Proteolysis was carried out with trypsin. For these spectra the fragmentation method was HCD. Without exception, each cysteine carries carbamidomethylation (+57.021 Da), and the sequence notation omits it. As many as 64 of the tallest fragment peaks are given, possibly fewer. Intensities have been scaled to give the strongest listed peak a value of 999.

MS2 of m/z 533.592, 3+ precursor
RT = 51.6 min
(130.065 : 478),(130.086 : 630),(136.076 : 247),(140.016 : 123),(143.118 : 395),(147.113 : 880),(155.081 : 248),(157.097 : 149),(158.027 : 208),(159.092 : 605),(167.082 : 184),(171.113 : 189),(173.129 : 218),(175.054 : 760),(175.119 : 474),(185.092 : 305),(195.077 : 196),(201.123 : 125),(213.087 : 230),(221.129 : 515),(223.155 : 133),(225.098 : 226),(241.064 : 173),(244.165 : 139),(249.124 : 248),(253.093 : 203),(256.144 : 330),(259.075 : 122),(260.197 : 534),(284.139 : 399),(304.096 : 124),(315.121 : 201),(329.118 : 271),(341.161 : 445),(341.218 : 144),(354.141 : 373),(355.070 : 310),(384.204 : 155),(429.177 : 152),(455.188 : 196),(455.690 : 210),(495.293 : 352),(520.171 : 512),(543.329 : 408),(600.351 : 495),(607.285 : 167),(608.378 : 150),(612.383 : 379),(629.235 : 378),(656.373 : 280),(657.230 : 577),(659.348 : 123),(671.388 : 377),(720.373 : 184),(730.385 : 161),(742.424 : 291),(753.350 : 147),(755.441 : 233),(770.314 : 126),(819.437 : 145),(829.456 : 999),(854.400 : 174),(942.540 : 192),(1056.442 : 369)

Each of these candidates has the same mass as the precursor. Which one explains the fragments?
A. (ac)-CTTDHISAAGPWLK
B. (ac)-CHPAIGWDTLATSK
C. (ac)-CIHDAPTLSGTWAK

Answer: A

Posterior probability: 0.99
Interpreted peaks: y1-NH3 = 130.086, y1 = 147.113, int(GP) = 155.081, W immonium = 159.092, int(IS-CO) = 173.129, a1 = 175.054, int(IS) = 201.123, int(DH-CO) = 225.098, int(DH) = 253.093, int(PW-CO) = 256.144, y2 = 260.197, int(PW) = 284.139, b2 = 304.096, b5²⁺ = 329.118, int(GPW) = 341.161, int(TDH) = 354.141, b7²⁺ = 429.177, int(TTDH) = 455.188, b8-H2O²⁺ = 455.690, b4 = 520.171, y4 = 543.329, y5 = 600.351, a5 = 629.235, b5 = 657.230, y6 = 671.388, y7 = 742.424, b6 = 770.314, y8 = 829.456, y9 = 942.540, b10 = 1056.442